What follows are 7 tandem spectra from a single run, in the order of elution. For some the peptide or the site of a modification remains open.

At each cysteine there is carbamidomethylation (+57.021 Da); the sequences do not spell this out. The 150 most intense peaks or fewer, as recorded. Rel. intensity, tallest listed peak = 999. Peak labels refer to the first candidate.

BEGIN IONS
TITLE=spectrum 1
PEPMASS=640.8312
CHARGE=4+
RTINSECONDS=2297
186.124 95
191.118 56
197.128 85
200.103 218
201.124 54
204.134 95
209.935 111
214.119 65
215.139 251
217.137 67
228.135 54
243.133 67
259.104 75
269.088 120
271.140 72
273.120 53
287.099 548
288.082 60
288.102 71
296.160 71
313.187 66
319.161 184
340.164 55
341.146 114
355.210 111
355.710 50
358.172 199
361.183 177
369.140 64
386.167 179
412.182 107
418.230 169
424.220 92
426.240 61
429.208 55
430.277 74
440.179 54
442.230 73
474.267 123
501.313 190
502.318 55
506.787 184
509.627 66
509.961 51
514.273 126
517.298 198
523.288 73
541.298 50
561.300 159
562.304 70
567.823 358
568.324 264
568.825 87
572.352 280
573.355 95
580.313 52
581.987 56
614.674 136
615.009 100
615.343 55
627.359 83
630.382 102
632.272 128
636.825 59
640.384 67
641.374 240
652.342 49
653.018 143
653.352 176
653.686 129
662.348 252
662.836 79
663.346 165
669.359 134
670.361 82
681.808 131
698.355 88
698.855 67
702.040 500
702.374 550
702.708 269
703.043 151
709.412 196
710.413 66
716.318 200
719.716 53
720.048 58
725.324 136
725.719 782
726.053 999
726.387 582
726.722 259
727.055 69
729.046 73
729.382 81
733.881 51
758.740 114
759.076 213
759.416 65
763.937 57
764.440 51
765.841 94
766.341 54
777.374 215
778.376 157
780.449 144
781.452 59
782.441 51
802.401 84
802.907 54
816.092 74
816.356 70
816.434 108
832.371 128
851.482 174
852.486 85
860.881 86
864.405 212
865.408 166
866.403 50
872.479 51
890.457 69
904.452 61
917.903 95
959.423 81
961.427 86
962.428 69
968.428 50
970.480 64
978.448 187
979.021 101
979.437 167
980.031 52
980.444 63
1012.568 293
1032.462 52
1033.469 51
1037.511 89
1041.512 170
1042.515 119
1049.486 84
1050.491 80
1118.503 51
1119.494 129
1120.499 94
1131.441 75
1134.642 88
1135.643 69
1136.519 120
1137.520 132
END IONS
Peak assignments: 430.277 y4, 501.313 y5 +A, 572.352 y6 +A, 709.412 y7 +H, 355.210 y7++, 780.449 y8 +A, 851.482 y9 +A, 1134.642 y12 +PSV, 567.823 y12++, 763.937 y15++ +RVH, 509.627 y15+++, 614.674 y18+++ +VTD, 979.021 y19++ +D, 653.018 y19+++, 702.040 y20+++ +F, 725.719 y21+++ +A, 758.740 y22+++ +V, 287.099 b3 +N[+0.9840]GN, 386.167 b4 +V, 269.088 b3-H2O, 369.140 b4-NH3, 440.179 b5-NH3, 259.104 a3, 358.172 a4, 271.140 GNV internal, 288.102 b3 isotope, 355.710 y7++ isotope, 502.318 y5 isotope, 509.961 y15+++ isotope, 568.324 y12++ isotope, 568.825 y12++ 2nd isotope, 573.355 y6 isotope, 615.009 y18+++ isotope, 615.343 y18+++ 2nd isotope, 653.352 y19+++ isotope, 653.686 y19+++ 2nd isotope, 702.374 y20+++ isotope, 702.708 y20+++ 2nd isotope, 703.043 y20+++ 3rd isotope, 710.413 y7 isotope, 726.053 y21+++ isotope, 726.387 y21+++ 2nd isotope, 726.722 y21+++ 3rd isotope, 759.076 y22+++ isotope, 759.416 y22+++ 2nd isotope, 764.440 y15++ isotope, 781.452 y8 isotope, 852.486 y9 isotope, 1135.643 y12 isotope
Possible sequences:
- N[+0.9840]GNVAFDVTDRVHPSVAAHAALAAR (0.75)
- NGN[+0.9840]VAFDVTDRVHPSVAAHAALAAR (0.20)
The peaks do not settle the modification site.
Protein match: Cyanophycin synthetase (cphA', Q0KDJ9)

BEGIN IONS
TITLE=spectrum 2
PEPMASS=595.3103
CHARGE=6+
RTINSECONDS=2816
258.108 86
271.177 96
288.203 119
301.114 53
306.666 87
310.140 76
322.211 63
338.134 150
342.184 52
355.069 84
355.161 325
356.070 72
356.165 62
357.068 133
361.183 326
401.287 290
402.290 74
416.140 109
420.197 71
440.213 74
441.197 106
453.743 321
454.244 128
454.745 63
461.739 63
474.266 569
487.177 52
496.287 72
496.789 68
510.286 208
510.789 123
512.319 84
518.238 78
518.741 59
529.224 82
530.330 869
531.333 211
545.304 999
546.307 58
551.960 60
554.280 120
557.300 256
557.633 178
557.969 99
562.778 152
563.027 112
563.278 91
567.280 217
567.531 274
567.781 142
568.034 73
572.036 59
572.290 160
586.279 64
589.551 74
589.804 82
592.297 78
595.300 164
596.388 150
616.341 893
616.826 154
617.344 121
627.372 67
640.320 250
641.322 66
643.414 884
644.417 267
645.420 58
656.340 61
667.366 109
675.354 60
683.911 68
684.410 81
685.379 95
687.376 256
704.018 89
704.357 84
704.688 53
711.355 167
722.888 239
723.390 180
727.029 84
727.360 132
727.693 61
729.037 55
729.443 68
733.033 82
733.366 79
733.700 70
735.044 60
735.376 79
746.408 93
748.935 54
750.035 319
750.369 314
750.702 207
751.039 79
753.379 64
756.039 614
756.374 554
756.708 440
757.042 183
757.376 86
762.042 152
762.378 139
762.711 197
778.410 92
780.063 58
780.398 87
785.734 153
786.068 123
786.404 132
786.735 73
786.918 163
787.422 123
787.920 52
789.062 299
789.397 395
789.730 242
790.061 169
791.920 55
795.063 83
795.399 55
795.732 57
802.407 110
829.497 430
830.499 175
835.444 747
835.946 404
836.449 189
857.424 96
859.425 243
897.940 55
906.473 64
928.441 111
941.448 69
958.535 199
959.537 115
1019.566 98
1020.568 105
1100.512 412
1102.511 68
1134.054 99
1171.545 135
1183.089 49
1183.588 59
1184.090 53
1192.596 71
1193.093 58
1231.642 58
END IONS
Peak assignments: 288.203 y2 +IR, 401.287 y3 +I, 530.330 y4 +E, 643.414 y5 +L, 322.211 y5++, 829.497 y6 +W, 958.535 y7 +E, 685.379 y11++, 512.319 b4, 906.473 b7 +HEQ, 453.743 b7++, 1019.566 b8 +I, 510.286 b8++, 1231.642 b10 +PD, 791.920 b13++ +THL, 704.018 b18+++, 733.033 b19+++ +S, 762.042 b20+++ +S, 795.063 b21+++ +V, 271.177 y2-NH3, 1134.054 b20-NH3++, 1183.089 b21-H2O++, 355.161 PQE internal, 356.165 PQE internal isotope, 402.290 y3 isotope, 454.244 b7++ isotope, 454.745 b7++ 2nd isotope, 510.789 b8++ isotope, 531.333 y4 isotope, 644.417 y5 isotope, 645.420 y5 2nd isotope, 704.357 b18+++ isotope, 704.688 b18+++ 2nd isotope, 733.366 b19+++ isotope, 733.700 b19+++ 2nd isotope, 762.378 b20+++ isotope, 762.711 b20+++ 2nd isotope, 795.399 b21+++ isotope, 795.732 b21+++ 2nd isotope, 830.499 y6 isotope, 959.537 y7 isotope, 1020.568 b8 isotope, 1183.588 b21-H2O++ isotope, 1184.090 b21-H2O++ 2nd isotope
Possible sequences:
- IREIHEQIPDTHLVM[+15.9949]HGSSSVPQEWLEIIR at M+1 (0.99)
Elemental formula: C157H249N45O48S
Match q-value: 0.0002
Order not shown by the fragments: I1-I4, H5-Q7, P9-D10, T11-L13, V14-S18, P22-Q23, I29-R30

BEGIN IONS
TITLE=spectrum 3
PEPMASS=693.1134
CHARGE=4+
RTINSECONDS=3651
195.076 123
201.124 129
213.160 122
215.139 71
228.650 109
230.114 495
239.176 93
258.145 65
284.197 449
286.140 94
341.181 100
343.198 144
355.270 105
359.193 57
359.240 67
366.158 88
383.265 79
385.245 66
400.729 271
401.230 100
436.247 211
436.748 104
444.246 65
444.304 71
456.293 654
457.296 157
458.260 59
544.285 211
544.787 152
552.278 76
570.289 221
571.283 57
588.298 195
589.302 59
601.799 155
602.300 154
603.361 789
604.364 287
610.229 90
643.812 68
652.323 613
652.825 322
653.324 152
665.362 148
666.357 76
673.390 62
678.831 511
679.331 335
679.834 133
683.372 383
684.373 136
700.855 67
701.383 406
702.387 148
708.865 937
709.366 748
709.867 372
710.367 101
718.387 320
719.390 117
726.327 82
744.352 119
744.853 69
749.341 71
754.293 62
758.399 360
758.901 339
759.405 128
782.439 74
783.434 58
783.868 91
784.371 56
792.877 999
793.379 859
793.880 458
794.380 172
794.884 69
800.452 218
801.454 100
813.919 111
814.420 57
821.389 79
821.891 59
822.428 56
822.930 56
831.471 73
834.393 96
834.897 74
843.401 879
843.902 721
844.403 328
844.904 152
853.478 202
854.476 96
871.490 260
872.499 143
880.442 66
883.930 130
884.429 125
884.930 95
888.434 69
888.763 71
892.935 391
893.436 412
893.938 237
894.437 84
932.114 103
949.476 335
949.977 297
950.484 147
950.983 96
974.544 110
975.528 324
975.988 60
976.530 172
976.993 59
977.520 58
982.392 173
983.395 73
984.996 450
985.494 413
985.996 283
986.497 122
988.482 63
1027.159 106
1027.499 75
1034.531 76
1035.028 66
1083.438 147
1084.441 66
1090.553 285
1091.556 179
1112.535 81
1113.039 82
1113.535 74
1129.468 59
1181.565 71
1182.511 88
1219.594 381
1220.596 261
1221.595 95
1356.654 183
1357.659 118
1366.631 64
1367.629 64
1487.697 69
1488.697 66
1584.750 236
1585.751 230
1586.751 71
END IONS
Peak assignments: 359.240 y3 +ALR, 456.293 y4 +P, 228.650 y4++, 603.361 y5 +F, 718.387 y6 +D, 831.471 y7 +L, 975.528 y9 +GS, 1090.553 y10 +D, 1219.594 y11 +E, 1356.654 y12 +H, 678.831 y12++, 1487.697 y13 +M, 744.352 y13++, 1584.750 y14 +P, 792.877 y14++, 843.401 y15++ +T, 892.935 y16++ +V, 949.476 y17++ +I, 984.996 y18++ +A, 1034.531 y19++ +V, 230.114 b2 +TQ, 343.198 b3 +I, 444.246 b4 +T, 588.298 b6 +GS, 701.383 b7 +I, 800.452 b8 +V, 871.490 b9 +A, 783.868 y14-H2O++, 834.393 y15-H2O++, 883.930 y16-H2O++, 975.988 y18-H2O++, 570.289 b6-H2O, 683.372 b7-H2O, 782.439 b8-H2O, 853.478 b9-H2O, 673.390 a7, 201.124 SI internal, 213.160 IV internal, 215.139 IT internal, 258.145 GSI internal, 284.197 IVA internal, 359.193 ITGS internal, 366.158 PMH internal, 383.265 VAIV internal, 385.245 AIVT internal, 610.229 PMHED internal, 457.296 y4 isotope, 589.302 b6 isotope, 604.364 y5 isotope, 679.331 y12++ isotope, 679.834 y12++ 2nd isotope, 684.373 b7-H2O isotope, 702.387 b7 isotope, 719.390 y6 isotope, 744.853 y13++ isotope, 784.371 y14-H2O++ isotope, 793.379 y14++ isotope, 793.880 y14++ 2nd isotope, 794.380 y14++ 3rd isotope, 801.454 b8 isotope, 834.897 y15-H2O++ isotope, 843.902 y15++ isotope, 844.403 y15++ 2nd isotope, 844.904 y15++ 3rd isotope, 854.476 b9-H2O isotope, 872.499 b9 isotope, 884.429 y16-H2O++ isotope, 884.930 y16-H2O++ 2nd isotope, 893.436 y16++ isotope, 893.938 y16++ 2nd isotope, 894.437 y16++ 3rd isotope, 949.977 y17++ isotope, 950.484 y17++ 2nd isotope, 950.983 y17++ 3rd isotope, 976.530 y9 isotope, 985.494 y18++ isotope, 985.996 y18++ 2nd isotope, 986.497 y18++ 3rd isotope, 1035.028 y19++ isotope, 1091.556 y10 isotope, 1220.596 y11 isotope, 1221.595 y11 2nd isotope, 1357.659 y12 isotope, 1488.697 y13 isotope, 1585.751 y14 isotope, 1586.751 y14 2nd isotope
Possible sequences:
- TQITGSIVAIVTPMHEDGSLDFPALR at M+1 (0.99)
Elemental formula: C122H198N32O39S
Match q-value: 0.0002
Protein match: 4-hydroxy-tetrahydrodipicolinate synthase (dapA, Q0KCC6)
Order not shown by the fragments: T1-Q2, G5-S6, G18-S19, A24-R26

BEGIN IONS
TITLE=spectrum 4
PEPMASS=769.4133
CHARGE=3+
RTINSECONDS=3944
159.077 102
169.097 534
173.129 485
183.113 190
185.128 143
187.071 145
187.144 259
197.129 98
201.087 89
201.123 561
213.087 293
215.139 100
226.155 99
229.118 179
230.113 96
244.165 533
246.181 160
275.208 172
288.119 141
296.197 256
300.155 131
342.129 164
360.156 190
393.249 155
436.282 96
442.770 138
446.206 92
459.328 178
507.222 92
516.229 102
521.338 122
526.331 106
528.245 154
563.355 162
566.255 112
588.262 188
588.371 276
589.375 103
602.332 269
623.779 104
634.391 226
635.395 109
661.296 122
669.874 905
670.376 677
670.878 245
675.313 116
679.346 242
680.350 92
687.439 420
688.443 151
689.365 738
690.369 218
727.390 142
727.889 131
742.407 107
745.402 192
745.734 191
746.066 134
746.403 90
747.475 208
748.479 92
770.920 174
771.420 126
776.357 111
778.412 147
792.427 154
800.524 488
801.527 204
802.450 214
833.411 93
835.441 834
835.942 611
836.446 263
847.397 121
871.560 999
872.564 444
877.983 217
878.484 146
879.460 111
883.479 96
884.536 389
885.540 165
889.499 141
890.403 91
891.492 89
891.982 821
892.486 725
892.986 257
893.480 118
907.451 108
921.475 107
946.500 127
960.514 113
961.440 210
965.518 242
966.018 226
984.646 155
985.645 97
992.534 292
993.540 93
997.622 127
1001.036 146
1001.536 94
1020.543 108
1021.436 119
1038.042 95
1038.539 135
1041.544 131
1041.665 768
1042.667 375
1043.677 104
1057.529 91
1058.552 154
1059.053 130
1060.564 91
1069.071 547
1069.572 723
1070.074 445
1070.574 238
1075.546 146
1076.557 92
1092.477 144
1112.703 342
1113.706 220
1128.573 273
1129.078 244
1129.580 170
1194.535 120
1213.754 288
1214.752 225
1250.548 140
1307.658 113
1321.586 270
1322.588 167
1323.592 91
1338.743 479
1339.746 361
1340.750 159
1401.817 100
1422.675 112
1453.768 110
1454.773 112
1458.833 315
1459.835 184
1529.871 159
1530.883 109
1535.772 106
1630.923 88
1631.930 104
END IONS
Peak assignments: 275.208 y2 +KK, 459.328 y4 +AL, 588.371 y5 +E, 687.439 y6 +V, 800.524 y7 +L, 871.560 y8 +A, 436.282 y8++, 984.646 y9 +I, 1041.665 y10 +G, 521.338 y10++, 1112.703 y11 +A, 1213.754 y12 +T, 1401.817 y14 +GM, 1458.833 y15 +G, 1529.871 y16 +A, 1630.923 y17 +T, 889.499 y18++ +F, 1020.543 y20++ +DF, 1069.071 y21++ +P, 745.402 y22+++ +P, 169.097 b2 +AP, 528.245 b5 +PDF, 675.313 b6 +F, 776.357 b7 +T, 847.397 b8 +A, 961.440 b10 +GG, 1092.477 b11 +M, 1321.586 b14 +TAG, 230.113 TAG internal, 300.155 VEA internal, 360.156 PDF internal, 507.222 PDFF internal, 589.375 y5 isotope, 688.443 y6 isotope, 745.734 y22+++ isotope, 746.066 y22+++ 2nd isotope, 746.403 y22+++ 3rd isotope, 801.527 y7 isotope, 872.564 y8 isotope, 985.645 y9 isotope, 1042.667 y10 isotope, 1043.677 y10 2nd isotope, 1069.572 y21++ isotope, 1070.074 y21++ 2nd isotope, 1070.574 y21++ 3rd isotope, 1113.706 y11 isotope, 1214.752 y12 isotope, 1322.588 b14 isotope, 1323.592 b14 2nd isotope, 1459.835 y15 isotope, 1530.883 y16 isotope, 1631.930 y17 isotope
Possible sequences:
- APPDFFTAGGMTAGIALVEALKK at M+1 (0.99)
Elemental formula: C106H169N25O30S
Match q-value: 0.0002
Protein match: ABC transporter permease (H16_A2257, Q0K9G7)
Order not shown by the fragments: D4-F5, A20-L21

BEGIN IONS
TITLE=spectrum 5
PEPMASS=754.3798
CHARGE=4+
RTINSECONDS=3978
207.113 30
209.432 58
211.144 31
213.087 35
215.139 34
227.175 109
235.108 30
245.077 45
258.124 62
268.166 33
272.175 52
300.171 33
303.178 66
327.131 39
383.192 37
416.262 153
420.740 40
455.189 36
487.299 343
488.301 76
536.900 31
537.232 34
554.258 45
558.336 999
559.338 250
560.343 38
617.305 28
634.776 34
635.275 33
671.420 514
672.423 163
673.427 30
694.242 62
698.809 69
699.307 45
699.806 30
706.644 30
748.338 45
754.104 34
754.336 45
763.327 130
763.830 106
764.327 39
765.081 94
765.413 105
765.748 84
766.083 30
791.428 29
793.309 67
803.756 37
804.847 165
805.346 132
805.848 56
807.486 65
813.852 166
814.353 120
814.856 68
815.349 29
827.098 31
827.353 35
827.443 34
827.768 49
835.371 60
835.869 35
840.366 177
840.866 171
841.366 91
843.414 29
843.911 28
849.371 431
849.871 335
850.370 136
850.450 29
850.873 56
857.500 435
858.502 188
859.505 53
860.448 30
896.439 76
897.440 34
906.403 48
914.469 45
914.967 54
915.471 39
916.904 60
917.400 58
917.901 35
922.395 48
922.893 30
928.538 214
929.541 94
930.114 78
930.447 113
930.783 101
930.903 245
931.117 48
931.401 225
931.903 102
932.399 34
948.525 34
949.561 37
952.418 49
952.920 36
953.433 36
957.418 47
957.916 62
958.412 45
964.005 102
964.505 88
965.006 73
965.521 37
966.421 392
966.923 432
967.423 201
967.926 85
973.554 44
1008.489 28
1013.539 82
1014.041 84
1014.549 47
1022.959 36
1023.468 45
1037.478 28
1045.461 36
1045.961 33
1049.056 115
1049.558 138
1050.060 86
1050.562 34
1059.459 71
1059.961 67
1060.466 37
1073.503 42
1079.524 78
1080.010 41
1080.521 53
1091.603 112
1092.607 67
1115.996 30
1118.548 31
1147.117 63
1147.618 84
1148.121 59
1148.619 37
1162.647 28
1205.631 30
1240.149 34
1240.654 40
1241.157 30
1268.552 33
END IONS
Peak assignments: 303.178 y2 +QR, 416.262 y3 +L, 487.299 y4 +A, 558.336 y5 +A, 671.420 y6 +L, 857.500 y7 +W, 928.538 y8 +A, 1091.603 y9 +Y, 1162.647 y10 +A, 930.114 y24+++, 227.175 b2 +LI, 420.740 y7-NH3++, 207.113 AY-CO internal, 211.144 IP internal, 235.108 AY internal, 258.124 AW internal, 272.175 WL-CO internal, 300.171 WL internal, 327.131 PNN[+0.9840] internal, 455.189 PNN[+0.9840]Q internal, 554.258 PNN[+0.9840]QV internal, 488.301 y4 isotope, 559.338 y5 isotope, 560.343 y5 2nd isotope, 672.423 y6 isotope, 673.427 y6 2nd isotope, 858.502 y7 isotope, 859.505 y7 2nd isotope, 929.541 y8 isotope, 930.447 y24+++ isotope, 930.783 y24+++ 2nd isotope, 931.117 y24+++ 3rd isotope, 1092.607 y9 isotope
Possible sequences:
- LIPNN[+0.9840]QVWRPCDGAETAYAWLAALQR (0.20)
- LIPN[+0.9840]NQVWRPCDGAETAYAWLAALQR (0.15)
- something unlisted (0.65)
The peaks do not settle the modification site.

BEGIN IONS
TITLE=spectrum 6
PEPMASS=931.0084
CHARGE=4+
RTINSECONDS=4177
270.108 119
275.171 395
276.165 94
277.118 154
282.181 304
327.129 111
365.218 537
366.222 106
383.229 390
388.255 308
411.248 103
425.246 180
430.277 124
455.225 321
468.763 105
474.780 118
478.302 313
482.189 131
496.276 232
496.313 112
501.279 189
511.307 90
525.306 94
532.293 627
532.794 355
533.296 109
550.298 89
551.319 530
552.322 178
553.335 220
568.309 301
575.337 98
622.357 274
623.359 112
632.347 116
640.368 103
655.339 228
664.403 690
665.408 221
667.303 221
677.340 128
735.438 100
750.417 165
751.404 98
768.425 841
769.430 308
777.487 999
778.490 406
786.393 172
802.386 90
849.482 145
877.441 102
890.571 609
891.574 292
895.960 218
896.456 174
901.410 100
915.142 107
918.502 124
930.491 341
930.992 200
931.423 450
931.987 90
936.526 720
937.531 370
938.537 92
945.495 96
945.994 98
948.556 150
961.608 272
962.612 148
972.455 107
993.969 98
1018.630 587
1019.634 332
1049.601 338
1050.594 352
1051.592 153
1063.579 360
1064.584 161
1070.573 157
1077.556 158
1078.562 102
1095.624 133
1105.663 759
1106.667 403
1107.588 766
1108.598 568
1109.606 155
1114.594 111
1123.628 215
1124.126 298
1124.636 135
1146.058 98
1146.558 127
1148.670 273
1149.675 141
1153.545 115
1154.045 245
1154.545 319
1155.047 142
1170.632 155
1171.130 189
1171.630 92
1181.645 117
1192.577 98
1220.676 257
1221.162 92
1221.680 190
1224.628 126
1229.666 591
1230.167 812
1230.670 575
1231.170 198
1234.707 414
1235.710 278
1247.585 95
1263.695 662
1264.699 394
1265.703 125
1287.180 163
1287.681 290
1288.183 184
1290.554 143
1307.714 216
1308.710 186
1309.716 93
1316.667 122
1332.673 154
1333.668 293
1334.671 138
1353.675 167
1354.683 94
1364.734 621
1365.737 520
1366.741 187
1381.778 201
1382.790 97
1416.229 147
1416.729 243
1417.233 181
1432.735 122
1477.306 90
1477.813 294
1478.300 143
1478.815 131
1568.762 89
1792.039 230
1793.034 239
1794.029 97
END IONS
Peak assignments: 275.171 y3 +AGK, 388.255 y4 +L, 551.319 y5 +Y, 276.165 y5++, 664.403 y6 +L, 777.487 y7 +L, 890.571 y8 +I, 961.608 y9 +A, 1018.630 y10 +G, 1105.663 y11 +S, 553.335 y11++, 1234.707 y12 +E, 1381.778 y13 +F, 1792.039 y17, 1123.628 y22++, 1229.666 y24++ +PD, 1287.180 y25++ +D, 1477.306 y29++, 655.339 b6, 768.425 b7 +I, 468.763 b9++ +PA, 1049.601 b10 +I, 525.306 b10++, 1148.670 b11 +V, 1263.695 b12 +D, 632.347 b12++, 1070.573 b21++, 1170.632 b23++ +SL, 1416.229 b28++, 1221.162 y24-NH3++, 750.417 b7-H2O, 751.404 b7-NH3, 918.502 b9-H2O, 270.108 PDG internal, 277.118 FE internal, 282.181 IPA internal, 327.129 PNN[+0.9840] internal, 455.225 PNN[+0.9840]K internal, 482.189 PDGPD internal, 496.276 PAIVD internal, 568.309 PNN[+0.9840]KI internal, 552.322 y5 isotope, 665.408 y6 isotope, 769.430 b7 isotope, 778.490 y7 isotope, 891.574 y8 isotope, 962.612 y9 isotope, 1019.634 y10 isotope, 1106.667 y11 isotope, 1124.126 y22++ isotope, 1124.636 y22++ 2nd isotope, 1149.675 b11 isotope, 1171.130 b23++ isotope, 1171.630 b23++ 2nd isotope, 1230.167 y24++ isotope, 1230.670 y24++ 2nd isotope, 1231.170 y24++ 3rd isotope, 1235.710 y12 isotope, 1264.699 b12 isotope, 1265.703 b12 2nd isotope, 1287.681 y25++ isotope, 1288.183 y25++ 2nd isotope, 1382.790 y13 isotope, 1416.729 b28++ isotope, 1417.233 b28++ 2nd isotope, 1477.813 y29++ isotope, 1793.034 y17 isotope, 1794.029 y17 2nd isotope
Possible sequences:
- ISPNN[+0.9840]KIPAIVDPDGPDGKPISLFESGAILLYLAGK (0.50)
- ISPN[+0.9840]NKIPAIVDPDGPDGKPISLFESGAILLYLAGK (0.45)
The peaks do not settle the modification site.
Protein match: Glutathione S-transferase (H16_A1090, Q0KCP0)

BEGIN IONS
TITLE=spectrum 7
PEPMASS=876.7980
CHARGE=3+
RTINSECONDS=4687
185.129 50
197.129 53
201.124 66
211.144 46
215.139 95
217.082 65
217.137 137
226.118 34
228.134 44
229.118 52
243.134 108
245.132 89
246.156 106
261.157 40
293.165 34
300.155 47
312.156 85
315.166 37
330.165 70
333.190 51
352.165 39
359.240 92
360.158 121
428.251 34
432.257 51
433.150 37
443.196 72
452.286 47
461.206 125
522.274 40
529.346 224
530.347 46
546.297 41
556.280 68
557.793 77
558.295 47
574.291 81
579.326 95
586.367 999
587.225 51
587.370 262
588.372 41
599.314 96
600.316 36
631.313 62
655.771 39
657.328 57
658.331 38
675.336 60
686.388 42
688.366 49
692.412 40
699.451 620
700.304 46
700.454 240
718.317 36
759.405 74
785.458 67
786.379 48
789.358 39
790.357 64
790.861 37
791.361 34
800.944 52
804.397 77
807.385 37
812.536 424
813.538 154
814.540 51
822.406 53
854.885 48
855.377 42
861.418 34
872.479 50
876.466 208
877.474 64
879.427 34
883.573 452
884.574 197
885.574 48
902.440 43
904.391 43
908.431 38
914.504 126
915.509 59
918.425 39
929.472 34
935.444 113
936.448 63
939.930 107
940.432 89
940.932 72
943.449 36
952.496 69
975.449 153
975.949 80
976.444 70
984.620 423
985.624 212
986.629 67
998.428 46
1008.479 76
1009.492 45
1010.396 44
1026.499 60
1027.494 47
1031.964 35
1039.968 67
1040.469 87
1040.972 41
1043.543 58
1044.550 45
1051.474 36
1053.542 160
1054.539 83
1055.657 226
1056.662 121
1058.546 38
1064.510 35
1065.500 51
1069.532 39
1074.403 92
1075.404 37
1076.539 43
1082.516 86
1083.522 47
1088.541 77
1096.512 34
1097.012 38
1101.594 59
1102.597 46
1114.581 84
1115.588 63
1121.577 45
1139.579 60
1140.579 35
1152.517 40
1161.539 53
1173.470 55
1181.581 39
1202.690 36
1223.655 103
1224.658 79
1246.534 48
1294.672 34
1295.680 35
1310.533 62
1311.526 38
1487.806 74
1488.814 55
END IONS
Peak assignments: 246.156 y2 +AR, 359.240 y3 +I, 529.346 y5 +GL, 586.367 y6 +G, 699.451 y7 +I, 812.536 y8 +L, 883.573 y9 +A, 984.620 y10 +T, 1055.657 y11 +A, 1202.690 y12 +M[+15.9949], 1487.806 y16, 800.944 y17++ +L, 245.132 b2 +ML, 360.158 b3 +D, 461.206 b4 +T, 574.291 b5 +L, 675.336 b6 +T, 822.406 b7 +F, 879.427 b8 +G, 1026.499 b9 +F, 1139.579 b10 +L, 443.196 b4-H2O, 556.280 b5-H2O, 657.328 b6-H2O, 804.397 b7-H2O, 861.418 b8-H2O, 1008.479 b9-H2O, 1121.577 b10-H2O, 217.137 a2, 546.297 a5, 185.129 AL internal, 197.129 TL-H2O internal, 201.124 LD-CO internal, 215.139 TL internal, 217.082 DT internal, 228.134 LGG internal, 229.118 LD internal, 261.157 FL internal, 312.156 LDT-H2O internal, 330.165 LDT internal, 352.165 FGF internal, 530.347 y5 isotope, 587.370 y6 isotope, 588.372 y6 2nd isotope, 658.331 b6-H2O isotope, 700.454 y7 isotope, 813.538 y8 isotope, 814.540 y8 2nd isotope, 884.574 y9 isotope, 885.574 y9 2nd isotope, 985.624 y10 isotope, 986.629 y10 2nd isotope, 1009.492 b9-H2O isotope, 1027.494 b9 isotope, 1056.662 y11 isotope, 1140.579 b10 isotope, 1488.814 y16 isotope
Possible sequences:
- MLDTLTFGFLGGGNM[+15.9949]ATALIGGLIAR at M+2 (0.99)
Elemental formula: C117H192N30O34S2
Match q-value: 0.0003
Protein match: Pyrroline-5-carboxylate reductase (proC, Q0K740)
Order not shown by the fragments: M1-L2, G11-N14, G22-L23, A25-R26

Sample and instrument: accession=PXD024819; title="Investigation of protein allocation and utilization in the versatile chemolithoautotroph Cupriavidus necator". Derived from Cupriavidus necator H16. The study asks how the chemolithoautotroph Cupriavidus necator H16 allocates its proteome across growth conditions. Cells were grown in chemostats limited by fructose, formate, succinate or ammonium, with the dilution (growth) rate raised stepwise from 0.05 to 0.25 per hour. Steady-state proteomes were quantified label-free and used to constrain a resource balance analysis model. Sample details: strain: H16 (DSM 428); genome: GCA_000009285.2; material: whole cells; setting: chemostat steady state; medium: minimal medium, ammonium limitation (fructose carbon source); dilution rate: 0.20 per hour. The protein sample was treated with trypsin for digestion. Fragmentation by HCD; spectra measured on Q Exactive HF.